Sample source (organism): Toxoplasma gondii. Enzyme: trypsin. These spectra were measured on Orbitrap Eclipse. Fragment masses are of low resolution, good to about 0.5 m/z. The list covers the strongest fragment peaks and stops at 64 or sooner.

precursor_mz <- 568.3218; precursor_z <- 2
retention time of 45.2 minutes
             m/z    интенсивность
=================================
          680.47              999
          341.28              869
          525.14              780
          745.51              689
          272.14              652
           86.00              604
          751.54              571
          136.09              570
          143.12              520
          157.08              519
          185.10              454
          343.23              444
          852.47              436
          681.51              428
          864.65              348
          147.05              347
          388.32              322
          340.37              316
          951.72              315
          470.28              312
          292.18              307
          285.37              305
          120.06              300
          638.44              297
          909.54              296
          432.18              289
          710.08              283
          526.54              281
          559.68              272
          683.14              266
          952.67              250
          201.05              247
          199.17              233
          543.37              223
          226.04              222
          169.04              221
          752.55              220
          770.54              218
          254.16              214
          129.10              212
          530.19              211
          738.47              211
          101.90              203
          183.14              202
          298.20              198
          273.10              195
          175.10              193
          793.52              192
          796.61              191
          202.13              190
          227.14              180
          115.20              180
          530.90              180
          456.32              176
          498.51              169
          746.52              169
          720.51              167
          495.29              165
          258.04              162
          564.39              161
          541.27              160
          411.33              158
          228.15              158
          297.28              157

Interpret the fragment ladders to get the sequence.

Precursor m/z 568.3218, charge 2+, neutral mass 1134.629 Da.

y series, C-terminal end first, starting from the mass of water plus a proton (19.018):
y1 147.05: +128.03 = K/Q
y3 341.28: +194.23 = a gap, perhaps G + H, or P + P
y4 470.28: +129.00 = E
y6 680.47: +210.19 = a gap, perhaps L/I + P
y7 793.52: +113.05 = L/I
y8 864.65: +71.13 = A
From the final y ion to the full peptide (MH+): 270.99 = a gap, perhaps D + R

b series, N-terminal end first, starting from the mass of a proton (1.007):
b2 143.12: +142.11 = a gap consistent with A + A
b3 272.14: +129.02 = E
b4 343.23: +71.09 = A
b5 456.32: +113.09 = L/I

Reading, N- to C-terminus: (142.11 Da)EAL(210.19 Da)E(194.23 Da)(K/Q) (unresolved stretches are given as masses). L is written for L/I.

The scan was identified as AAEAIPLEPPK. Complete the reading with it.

142.11 = AA (calculated 142.074)
210.19 = PL (calculated 210.137)
194.23 = PP (calculated 194.106)
Its calculated mass is 1134.628 Da, and the precursor gives 1134.629.

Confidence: 0.99
Peak annotations: imm(L/I) 86.00, a2 115.20, y1-H2O 129.10, b2 143.12, y1 147.05, b3-H2O 254.16, b3 272.14, y5++ 292.18, y3 341.28, b4 343.23, b5 456.32, y4 470.28, a7 638.44, y6 680.47, y6 13C 681.51, y7 793.52, y8 864.65